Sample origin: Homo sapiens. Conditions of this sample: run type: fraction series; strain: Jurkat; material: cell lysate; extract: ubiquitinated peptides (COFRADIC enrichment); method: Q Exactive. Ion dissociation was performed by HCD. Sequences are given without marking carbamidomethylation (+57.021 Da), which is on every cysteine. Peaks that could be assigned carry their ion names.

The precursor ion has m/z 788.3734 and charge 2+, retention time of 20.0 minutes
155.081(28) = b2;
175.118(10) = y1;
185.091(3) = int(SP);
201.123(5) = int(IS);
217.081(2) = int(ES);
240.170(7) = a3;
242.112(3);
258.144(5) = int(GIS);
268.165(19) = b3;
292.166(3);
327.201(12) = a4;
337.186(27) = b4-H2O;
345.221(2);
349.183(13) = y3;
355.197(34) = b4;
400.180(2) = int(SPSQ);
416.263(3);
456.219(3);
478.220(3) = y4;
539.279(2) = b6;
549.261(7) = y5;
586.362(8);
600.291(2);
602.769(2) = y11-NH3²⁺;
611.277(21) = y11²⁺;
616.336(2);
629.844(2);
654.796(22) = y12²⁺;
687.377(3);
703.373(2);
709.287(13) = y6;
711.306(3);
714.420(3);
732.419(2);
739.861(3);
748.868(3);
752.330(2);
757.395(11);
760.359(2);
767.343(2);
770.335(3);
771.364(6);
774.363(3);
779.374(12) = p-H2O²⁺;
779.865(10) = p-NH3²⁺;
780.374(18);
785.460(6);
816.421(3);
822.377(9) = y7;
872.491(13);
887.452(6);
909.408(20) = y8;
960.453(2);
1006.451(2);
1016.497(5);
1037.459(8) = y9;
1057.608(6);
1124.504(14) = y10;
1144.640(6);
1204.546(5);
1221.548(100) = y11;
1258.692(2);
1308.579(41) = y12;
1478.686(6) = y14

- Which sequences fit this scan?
  PGISPSQSLCAESSR, probability 99%

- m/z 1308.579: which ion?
  m/z 1308.579 is y12: the last 12 residues (SPSQSLCAESSR), charge 1+.

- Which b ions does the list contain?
  b2, b3, b4 and b6.